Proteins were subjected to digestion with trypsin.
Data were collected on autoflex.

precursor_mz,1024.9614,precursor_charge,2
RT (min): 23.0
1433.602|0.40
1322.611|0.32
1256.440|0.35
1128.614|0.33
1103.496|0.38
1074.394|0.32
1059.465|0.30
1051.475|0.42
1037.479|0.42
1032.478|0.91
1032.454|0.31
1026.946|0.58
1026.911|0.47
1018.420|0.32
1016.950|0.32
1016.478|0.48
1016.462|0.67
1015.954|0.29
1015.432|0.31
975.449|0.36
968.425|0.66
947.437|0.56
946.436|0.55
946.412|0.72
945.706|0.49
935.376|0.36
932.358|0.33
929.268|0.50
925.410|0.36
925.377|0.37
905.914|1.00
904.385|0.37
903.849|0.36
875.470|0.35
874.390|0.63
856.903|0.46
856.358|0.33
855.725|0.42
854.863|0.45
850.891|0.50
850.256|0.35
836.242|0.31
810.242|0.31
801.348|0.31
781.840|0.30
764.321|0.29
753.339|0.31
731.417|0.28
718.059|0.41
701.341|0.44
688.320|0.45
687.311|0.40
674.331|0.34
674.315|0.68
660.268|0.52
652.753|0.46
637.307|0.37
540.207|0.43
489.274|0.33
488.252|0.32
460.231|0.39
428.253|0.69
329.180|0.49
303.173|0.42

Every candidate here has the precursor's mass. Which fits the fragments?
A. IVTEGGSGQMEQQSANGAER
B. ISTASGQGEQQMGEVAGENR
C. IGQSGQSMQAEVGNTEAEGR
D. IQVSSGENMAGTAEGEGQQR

IQVSSGENMAGTAEGEGQQR, choice D.

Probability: 0.99
Fragment matches:
303.173 y2
488.252 y4
674.315 y6
874.390 y8
975.449 y9
1032.478 y10
1103.496 y11
854.863 y17++
904.385 y18++
968.425 y19++
428.253 b4
701.341 b7
946.436 b9
1015.432 y10-NH3
1015.954 prec-H2O++
1016.462 prec-NH3++
947.437 b9 isotope